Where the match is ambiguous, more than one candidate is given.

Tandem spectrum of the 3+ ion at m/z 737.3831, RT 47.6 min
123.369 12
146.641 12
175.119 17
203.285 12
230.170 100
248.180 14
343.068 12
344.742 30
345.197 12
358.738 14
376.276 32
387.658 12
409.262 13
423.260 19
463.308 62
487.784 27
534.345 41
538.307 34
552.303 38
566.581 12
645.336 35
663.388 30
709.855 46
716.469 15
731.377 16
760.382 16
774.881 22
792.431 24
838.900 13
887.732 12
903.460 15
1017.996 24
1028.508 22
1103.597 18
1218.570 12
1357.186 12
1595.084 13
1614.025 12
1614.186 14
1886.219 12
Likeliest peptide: [TMT6plex]-K[TMT6plex]EEEEE[Carbamidomethyl]EEEASK[TMT6plex]
Posterior probability: 75%
Not ruled out: none of these - 25%
Annotated peaks:
123.369 12 n/a
146.641 12 n/a
175.119 17 n/a
203.285 12 n/a
230.170 100 whole tag
248.180 14 n/a
343.068 12 n/a
344.742 30 n/a
345.197 12 n/a
358.738 14 b2^2
376.276 32 y1
387.658 12 n/a
409.262 13 n/a
423.260 19 b3^2
463.308 62 y2
487.784 27 b4^2
534.345 41 y3
538.307 34 n/a
552.303 38 b5^2
566.581 12 n/a
645.336 35 b6^2
663.388 30 y4
709.855 46 b7^2
716.469 15 b2
731.377 16 p-H2O^3
760.382 16 n/a
774.881 22 n/a
792.431 24 y5
838.900 13 b9^2
887.732 12 n/a
903.460 15 y6-H2O
1017.996 24 n/a
1028.508 22 n/a
1103.597 18 b5
1218.570 12 y8-H2O
1357.186 12 n/a
1595.084 13 n/a
1614.025 12 n/a
1614.186 14 n/a
1886.219 12 n/a

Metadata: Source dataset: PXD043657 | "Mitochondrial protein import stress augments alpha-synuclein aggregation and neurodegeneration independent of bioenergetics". Taxon: Mus musculus. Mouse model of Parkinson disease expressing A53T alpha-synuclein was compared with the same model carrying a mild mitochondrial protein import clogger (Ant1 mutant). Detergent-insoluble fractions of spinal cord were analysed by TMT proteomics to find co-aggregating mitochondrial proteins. Experimental condition: material: spinal cord, Triton X-100 insoluble fraction; extract: 0.5% Triton X-100 insoluble fraction. The proteins were cleaved with trypsin. Tandem mass spectra were obtained on Orbitrap Fusion Lumos.